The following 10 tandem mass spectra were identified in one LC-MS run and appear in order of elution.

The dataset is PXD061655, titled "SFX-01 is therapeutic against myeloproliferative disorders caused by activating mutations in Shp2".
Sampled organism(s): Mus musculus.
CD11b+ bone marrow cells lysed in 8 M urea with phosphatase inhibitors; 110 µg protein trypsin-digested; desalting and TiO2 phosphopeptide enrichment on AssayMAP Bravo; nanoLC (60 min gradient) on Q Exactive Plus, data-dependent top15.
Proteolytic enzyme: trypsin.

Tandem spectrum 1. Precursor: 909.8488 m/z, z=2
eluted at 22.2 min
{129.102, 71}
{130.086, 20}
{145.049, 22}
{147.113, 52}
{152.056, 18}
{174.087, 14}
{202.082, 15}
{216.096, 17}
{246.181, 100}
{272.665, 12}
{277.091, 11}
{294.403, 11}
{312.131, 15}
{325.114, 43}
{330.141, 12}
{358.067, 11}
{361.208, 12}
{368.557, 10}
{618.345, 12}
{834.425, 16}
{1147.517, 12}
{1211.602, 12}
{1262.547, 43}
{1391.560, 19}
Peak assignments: 147.11 is y1, 246.18 is y2, 361.21 is y3, 618.35 is y5, 834.43 is y7, 202.08 is b2, 330.14 is b3, 129.10 is y1-H2O, 130.09 is y1-NH3, 1147.52 is y10-H3PO4, 1262.55 is y11-H3PO4, 312.13 is b3-H2O, 174.09 is a2, 216.10 is internal-SQ
Sequences that fit:
1) NSQEDS(ph)EDSEEKDVK [fairly high]
2) NSQEDSEDS(ph)EEKDVK [very low]
Elemental formula: C67H108N19O38P | Calculated mass: 1817.6840 Da | Bond coverage: 7 of 14 | Protein's organism: Mus musculus | Observed mass: 1817.683 Da

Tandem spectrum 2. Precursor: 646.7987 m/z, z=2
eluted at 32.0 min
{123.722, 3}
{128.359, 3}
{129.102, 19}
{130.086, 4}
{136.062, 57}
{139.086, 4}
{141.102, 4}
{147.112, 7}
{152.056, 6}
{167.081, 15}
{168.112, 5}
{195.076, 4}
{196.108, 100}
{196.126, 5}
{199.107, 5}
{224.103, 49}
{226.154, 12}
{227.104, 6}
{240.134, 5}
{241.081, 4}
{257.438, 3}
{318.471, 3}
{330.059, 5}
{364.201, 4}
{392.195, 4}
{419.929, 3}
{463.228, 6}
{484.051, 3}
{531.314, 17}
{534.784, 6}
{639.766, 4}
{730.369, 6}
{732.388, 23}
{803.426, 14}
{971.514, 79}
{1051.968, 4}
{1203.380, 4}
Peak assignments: 147.11 is y1, 531.31 is y5, 732.39 is y8, 803.43 is y9, 971.51 is y11, 534.78 is y12++, 129.10 is y1-H2O, 130.09 is y1-NH3, 224.10 is b3-H3PO4, 392.20 is b5-H3PO4, 463.23 is b6-H3PO4, 240.13 is internal-PAA
Sequences that fit:
1) GS(ph)PPAAGGSPSSLK [fairly high]
Elemental formula: C51H86N15O22P | Calculated mass: 1291.5809 Da | Bond coverage: 6 of 13 | Protein's organism: Mus musculus | Observed mass: 1291.583 Da

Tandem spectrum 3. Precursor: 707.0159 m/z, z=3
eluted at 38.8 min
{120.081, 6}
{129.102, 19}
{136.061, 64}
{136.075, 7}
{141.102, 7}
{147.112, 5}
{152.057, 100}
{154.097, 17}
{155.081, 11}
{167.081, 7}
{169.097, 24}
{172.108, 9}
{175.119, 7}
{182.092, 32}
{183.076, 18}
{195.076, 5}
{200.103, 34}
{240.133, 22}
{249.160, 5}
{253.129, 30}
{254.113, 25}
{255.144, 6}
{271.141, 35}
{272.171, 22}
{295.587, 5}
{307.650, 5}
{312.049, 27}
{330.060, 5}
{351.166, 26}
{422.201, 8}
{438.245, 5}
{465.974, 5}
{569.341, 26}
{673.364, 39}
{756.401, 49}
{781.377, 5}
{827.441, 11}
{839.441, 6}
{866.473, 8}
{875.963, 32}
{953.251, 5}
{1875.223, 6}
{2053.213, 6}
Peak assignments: 175.12 is y1, 272.17 is y2, 569.34 is y5, 866.47 is y8, 673.36 is y12++, 200.10 is b2, 271.14 is b3, 255.14 is y2-NH3, 756.40 is y14-H3PO4++, 827.44 is y16-H3PO4++, 875.96 is y17-H3PO4++, 182.09 is b2-H2O, 183.08 is b2-NH3, 253.13 is b3-H2O, 254.11 is b3-NH3, 351.17 is b4-NH3, 422.20 is b5-NH3, 172.11 is a2, 141.10 is internal-AP-CO, 169.10 is internal-AP, 240.13 is internal-AAP
Sequences that fit:
1) QAAPAAPS(ph)PPERPAEPVTPR [fairly high]
Elemental formula: C89H144N27O31P | Calculated mass: 2118.0259 Da | Bond coverage: 7 of 19 | Protein's organism: Mus musculus | Observed mass: 2118.026 Da

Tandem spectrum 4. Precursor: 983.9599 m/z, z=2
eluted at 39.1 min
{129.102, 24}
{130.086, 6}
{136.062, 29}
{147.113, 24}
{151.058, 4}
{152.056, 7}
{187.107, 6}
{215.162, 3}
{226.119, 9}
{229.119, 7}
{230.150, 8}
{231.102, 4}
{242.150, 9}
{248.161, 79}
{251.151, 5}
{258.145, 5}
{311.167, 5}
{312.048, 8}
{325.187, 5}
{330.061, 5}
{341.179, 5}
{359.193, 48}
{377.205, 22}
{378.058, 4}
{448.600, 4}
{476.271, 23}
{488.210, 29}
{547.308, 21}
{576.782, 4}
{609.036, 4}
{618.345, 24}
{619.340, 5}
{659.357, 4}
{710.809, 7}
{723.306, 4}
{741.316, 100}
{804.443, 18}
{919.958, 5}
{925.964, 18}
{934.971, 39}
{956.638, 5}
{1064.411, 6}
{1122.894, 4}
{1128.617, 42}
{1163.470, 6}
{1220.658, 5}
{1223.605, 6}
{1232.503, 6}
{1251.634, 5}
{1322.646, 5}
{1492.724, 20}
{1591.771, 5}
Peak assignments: 147.11 is y1, 248.16 is y2, 377.21 is y3, 476.27 is y4, 547.31 is y5, 618.35 is y6, 804.44 is y8, 1128.62 is y11, 488.21 is b4, 1064.41 is b9, 1163.47 is b10, 710.81 is b13++, 129.10 is y1-H2O, 130.09 is y1-NH3, 230.15 is y2-H2O, 359.19 is y3-H2O, 741.32 is b7-H3PO4, 1232.50 is b11-H2O, 1322.65 is b13-H3PO4, 1492.72 is b15-H3PO4, 934.97 is prec-H3PO4++, 187.11 is internal-VS, 226.12 is internal-PQ, 229.12 is internal-VE, 242.15 is internal-VAA, 258.15 is internal-SVA, 325.19 is internal-PQV
Sequences that fit:
1) SEDRPSS(ph)PQVSVAAVETK [fairly high]
2) SEDRPS(ph)SPQVSVAAVETK [very low]
Elemental formula: C78H132N23O34P | Calculated mass: 1965.9045 Da | Bond coverage: 10 of 17 | Observed mass: 1965.905 Da

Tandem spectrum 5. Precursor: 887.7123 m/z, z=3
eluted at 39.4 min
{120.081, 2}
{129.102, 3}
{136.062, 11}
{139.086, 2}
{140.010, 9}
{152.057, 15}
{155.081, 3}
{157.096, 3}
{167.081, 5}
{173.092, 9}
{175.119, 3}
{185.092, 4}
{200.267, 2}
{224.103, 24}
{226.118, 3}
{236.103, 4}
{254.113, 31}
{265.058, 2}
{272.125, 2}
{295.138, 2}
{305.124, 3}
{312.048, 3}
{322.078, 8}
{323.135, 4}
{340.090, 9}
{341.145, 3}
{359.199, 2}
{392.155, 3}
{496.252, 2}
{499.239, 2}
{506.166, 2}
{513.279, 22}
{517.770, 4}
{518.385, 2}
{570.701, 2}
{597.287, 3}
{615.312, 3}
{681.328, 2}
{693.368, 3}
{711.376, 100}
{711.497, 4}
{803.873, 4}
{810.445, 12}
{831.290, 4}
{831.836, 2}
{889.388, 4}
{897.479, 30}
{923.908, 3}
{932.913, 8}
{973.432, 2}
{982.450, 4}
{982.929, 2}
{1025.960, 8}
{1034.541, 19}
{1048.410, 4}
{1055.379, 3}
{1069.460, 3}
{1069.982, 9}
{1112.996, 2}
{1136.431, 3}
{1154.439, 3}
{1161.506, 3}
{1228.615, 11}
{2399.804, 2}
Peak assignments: 175.12 is y1, 359.20 is y3, 513.28 is y5, 711.38 is y7, 810.45 is y8, 897.48 is y9, 1034.54 is y10, 517.77 is y10++, 1228.62 is y12, 889.39 is y17++, 932.91 is y18++, 982.45 is y19++, 1025.96 is y20++, 1113.00 is y22++, 1161.51 is y23++, 173.09 is b2, 340.09 is b3, 496.25 is y5-NH3, 693.37 is y7-H2O, 923.91 is y18-H2O++, 973.43 is y19-H2O++, 155.08 is b2-H2O, 322.08 is b3-H2O, 506.17 is b5-H2O, 157.10 is internal-PS-CO, 167.08 is internal-PS-H2O, 185.09 is internal-PS, 254.11 is internal-PSS-H2O, 265.06 is internal-S(ph)P, 272.13 is internal-PSS, 120.08 is F immonium
Sequences that fit:
1) ATS(ph)PSSSVSGDFDDGHHSVPTPGPSR [high]
Elemental formula: C107H162N33O45P | Calculated mass: 2660.1140 Da | Bond coverage: 15 of 25 | Protein's organism: Mus musculus | Observed mass: 2660.115 Da

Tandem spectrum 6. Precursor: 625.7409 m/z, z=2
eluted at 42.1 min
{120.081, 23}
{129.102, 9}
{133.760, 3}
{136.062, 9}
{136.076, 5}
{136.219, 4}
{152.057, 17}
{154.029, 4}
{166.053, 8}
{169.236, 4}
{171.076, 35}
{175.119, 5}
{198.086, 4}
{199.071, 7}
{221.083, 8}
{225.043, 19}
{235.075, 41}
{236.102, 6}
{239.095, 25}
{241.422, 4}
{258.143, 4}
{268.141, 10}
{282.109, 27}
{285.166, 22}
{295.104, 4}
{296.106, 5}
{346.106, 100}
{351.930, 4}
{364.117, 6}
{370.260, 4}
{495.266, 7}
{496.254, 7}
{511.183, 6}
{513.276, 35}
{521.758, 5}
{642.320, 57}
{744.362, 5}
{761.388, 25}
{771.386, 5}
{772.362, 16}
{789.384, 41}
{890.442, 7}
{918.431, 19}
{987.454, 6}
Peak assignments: 166.05 is y1, 285.17 is b2, 513.28 is b4, 642.32 is b5, 789.38 is b6, 918.43 is b7, 235.08 is y2-H3PO4, 364.12 is y3-H3PO4, 511.18 is y4-H3PO4, 268.14 is b2-NH3, 495.27 is b4-H2O, 496.25 is b4-NH3, 772.36 is b6-NH3, 987.45 is b8-H3PO4, 370.26 is a3, 761.39 is a6, 120.08 is F immonium
Sequences that fit:
1) QRIDEFES(ph)M(ox) [high]
Elemental formula: C48H76N13O22PS | Calculated mass: 1249.4686 Da | Bond coverage: 6 of 8 | Observed mass: 1249.467 Da

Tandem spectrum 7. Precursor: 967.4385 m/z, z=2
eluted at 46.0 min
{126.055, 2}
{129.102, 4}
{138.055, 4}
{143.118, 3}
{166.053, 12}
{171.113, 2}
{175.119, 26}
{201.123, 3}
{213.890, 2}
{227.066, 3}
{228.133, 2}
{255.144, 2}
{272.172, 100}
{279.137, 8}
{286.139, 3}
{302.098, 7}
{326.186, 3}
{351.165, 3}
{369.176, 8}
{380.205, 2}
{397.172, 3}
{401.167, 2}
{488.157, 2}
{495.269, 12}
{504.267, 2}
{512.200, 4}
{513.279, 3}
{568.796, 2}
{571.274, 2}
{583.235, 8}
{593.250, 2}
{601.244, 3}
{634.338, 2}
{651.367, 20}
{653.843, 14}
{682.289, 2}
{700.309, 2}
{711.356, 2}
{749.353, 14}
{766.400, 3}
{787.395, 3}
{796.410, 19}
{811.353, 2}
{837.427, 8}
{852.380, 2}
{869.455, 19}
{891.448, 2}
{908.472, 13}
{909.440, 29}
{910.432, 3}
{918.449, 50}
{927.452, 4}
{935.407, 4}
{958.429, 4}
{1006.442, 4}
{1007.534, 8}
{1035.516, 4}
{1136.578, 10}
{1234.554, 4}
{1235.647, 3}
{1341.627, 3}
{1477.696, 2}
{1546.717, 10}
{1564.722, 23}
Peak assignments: 175.12 is y1, 272.17 is y2, 593.25 is y5, 935.41 is y8, 1006.44 is y9, 1234.55 is y11, 302.10 is b3, 601.24 is b6, 700.31 is b7, 1341.63 is b13, 255.14 is y2-NH3, 495.27 is y5-H3PO4, 651.37 is y6-H3PO4, 766.40 is y7-H3PO4, 837.43 is y8-H3PO4, 908.47 is y9-H3PO4, 1007.53 is y10-H3PO4, 504.27 is y10-H3PO4++, 1136.58 is y11-H3PO4, 568.80 is y11-H3PO4++, 1235.65 is y12-H3PO4, 653.84 is y13-H3PO4++, 711.36 is y14-H3PO4++, 796.41 is y16-H3PO4++, 227.07 is b2-H2O, 397.17 is b4-H2O, 512.20 is b5-H2O, 583.24 is b6-H2O, 811.35 is b8-H2O, 1477.70 is b15-H2O, 1564.72 is b16-H3PO4, 918.45 is prec-H3PO4++, 958.43 is prec-H2O++, 143.12 is internal-GI-CO, 171.11 is internal-GI, 286.14 is internal-DGI, 401.17 is internal-DGID
Sequences that fit:
1) EDGIDAVEVAADRPGS(ph)PR [high]
Elemental formula: C76H125N24O33P | Calculated mass: 1932.8578 Da | Bond coverage: 8 of 17 | Protein's organism: Mus musculus | Observed mass: 1932.862 Da

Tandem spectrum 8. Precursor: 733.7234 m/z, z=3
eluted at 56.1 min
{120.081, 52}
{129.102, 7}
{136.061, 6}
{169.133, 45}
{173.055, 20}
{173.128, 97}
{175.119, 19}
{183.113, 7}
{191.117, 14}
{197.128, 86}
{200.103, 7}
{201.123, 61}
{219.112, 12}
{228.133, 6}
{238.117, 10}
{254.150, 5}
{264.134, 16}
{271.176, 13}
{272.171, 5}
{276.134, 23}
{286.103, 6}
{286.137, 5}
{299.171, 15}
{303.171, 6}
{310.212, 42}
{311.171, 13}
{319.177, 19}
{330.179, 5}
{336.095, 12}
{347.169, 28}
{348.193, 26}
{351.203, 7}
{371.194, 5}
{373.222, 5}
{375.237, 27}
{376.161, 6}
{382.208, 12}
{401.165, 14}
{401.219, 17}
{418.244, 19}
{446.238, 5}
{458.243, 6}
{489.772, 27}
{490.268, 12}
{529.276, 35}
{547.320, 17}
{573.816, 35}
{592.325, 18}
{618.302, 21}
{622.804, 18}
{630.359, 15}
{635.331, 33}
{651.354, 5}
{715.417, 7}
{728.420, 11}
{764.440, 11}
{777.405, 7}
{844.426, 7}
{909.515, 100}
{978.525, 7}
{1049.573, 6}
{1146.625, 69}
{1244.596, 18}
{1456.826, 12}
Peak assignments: 175.12 is y1, 375.24 is y3, 490.27 is y4, 715.42 is y6, 909.52 is y8, 1244.60 is y11, 622.80 is y11++, 777.41 is y14++, 1049.57 is y20++, 201.12 is b2, 348.19 is b3, 271.18 is y2-NH3, 978.53 is y9-H3PO4, 489.77 is y9-H3PO4++, 1146.63 is y11-H3PO4, 573.82 is y11-H3PO4++, 630.36 is y12-H3PO4++, 728.42 is y14-H3PO4++, 183.11 is b2-H2O, 330.18 is b3-H2O, 401.22 is b4-H2O, 458.24 is b5-H2O, 529.28 is b6-H2O, 173.13 is a2, 169.13 is internal-VP-CO, 191.12 is internal-FA-CO, 197.13 is internal-VP, 200.10 is internal-AGA, 219.11 is internal-FA, 228.13 is internal-GAV, 276.13 is internal-FAG, 299.17 is internal-AGAV, 310.21 is internal-PVL, 336.10 is internal-PAS(ph), 347.17 is internal-FAGA, 120.08 is F immonium
Sequences that fit:
1) TVFAGAVPVLPAS(ph)PPPKDSLR [high]
Elemental formula: C98H160N25O30P | Calculated mass: 2198.1501 Da | Bond coverage: 10 of 20 | Protein's organism: Mus musculus | Observed mass: 2198.148 Da

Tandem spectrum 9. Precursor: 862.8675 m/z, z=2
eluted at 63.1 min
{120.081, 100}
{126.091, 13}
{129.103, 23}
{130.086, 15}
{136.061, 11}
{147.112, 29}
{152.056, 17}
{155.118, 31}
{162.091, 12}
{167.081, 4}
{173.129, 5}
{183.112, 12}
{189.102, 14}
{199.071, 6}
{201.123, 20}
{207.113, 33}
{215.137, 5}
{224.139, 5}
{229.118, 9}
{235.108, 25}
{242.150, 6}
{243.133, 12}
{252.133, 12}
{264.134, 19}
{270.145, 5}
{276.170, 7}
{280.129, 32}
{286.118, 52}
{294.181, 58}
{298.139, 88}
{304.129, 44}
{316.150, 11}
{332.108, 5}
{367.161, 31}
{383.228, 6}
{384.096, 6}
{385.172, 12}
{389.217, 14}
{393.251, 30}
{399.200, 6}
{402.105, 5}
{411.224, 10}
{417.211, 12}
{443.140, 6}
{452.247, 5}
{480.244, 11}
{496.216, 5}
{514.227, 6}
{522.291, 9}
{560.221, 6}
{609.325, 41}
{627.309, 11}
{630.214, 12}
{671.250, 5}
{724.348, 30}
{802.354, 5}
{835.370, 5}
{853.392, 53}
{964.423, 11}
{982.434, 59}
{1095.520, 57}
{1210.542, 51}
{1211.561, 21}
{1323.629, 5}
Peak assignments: 147.11 is y1, 294.18 is y2, 393.25 is y3, 522.29 is y4, 609.33 is y5, 724.35 is y6, 853.39 is y7, 982.43 is y8, 1095.52 is y9, 1210.54 is y10, 1323.63 is y11, 235.11 is b2, 402.11 is b3, 630.21 is b5, 129.10 is y1-H2O, 130.09 is y1-NH3, 276.17 is y2-H2O, 964.42 is y8-H2O, 304.13 is b3-H3PO4, 384.10 is b3-H2O, 417.21 is b4-H3PO4, 207.11 is a2, 201.12 is internal-LD-CO, 215.14 is internal-LE-CO, 229.12 is internal-LD, 243.13 is internal-LE, 298.14 is internal-SEV-H2O, 316.15 is internal-SEV, 332.11 is internal-EDS, 120.08 is F immonium
Sequences that fit:
1) FSS(ph)LDLEEDSEVFK [fairly high]
2) FS(ph)SLDLEEDSEVFK [very low]
Elemental formula: C73H110N15O31P | Calculated mass: 1723.7230 Da | Bond coverage: 12 of 13 | Protein's organism: Mus musculus | Observed mass: 1723.720 Da

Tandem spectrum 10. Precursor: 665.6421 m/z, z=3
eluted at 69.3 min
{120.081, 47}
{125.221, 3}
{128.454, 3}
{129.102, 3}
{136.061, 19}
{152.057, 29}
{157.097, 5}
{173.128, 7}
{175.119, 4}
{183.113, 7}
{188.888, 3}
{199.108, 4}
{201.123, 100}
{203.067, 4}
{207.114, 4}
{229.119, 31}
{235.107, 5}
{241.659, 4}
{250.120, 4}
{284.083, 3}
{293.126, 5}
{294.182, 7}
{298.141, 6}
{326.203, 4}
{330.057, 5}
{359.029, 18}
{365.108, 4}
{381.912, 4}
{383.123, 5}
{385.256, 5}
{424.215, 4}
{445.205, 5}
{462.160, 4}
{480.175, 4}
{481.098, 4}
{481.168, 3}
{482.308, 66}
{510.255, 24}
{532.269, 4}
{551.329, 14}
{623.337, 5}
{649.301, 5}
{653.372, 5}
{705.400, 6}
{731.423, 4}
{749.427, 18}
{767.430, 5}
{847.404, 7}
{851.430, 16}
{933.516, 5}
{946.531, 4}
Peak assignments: 175.12 is y1, 385.26 is y3, 482.31 is y4, 241.66 is y4++, 649.30 is y5, 847.40 is y7, 424.22 is y7++, 229.12 is b2, 551.33 is y5-H3PO4, 749.43 is y7-H3PO4, 933.52 is y9-H3PO4, 445.21 is b4-H2O, 201.12 is a2, 199.11 is internal-PT, 203.07 is internal-DS, 207.11 is internal-FS-CO, 235.11 is internal-FS, 120.08 is F immonium
Sequences that fit:
1) DLFSLDSEGPSPTS(ph)PPLR [fairly high]
Elemental formula: C84H132N21O33P | Calculated mass: 1993.9034 Da | Bond coverage: 6 of 17 | Protein's organism: Mus musculus | Observed mass: 1993.904 Da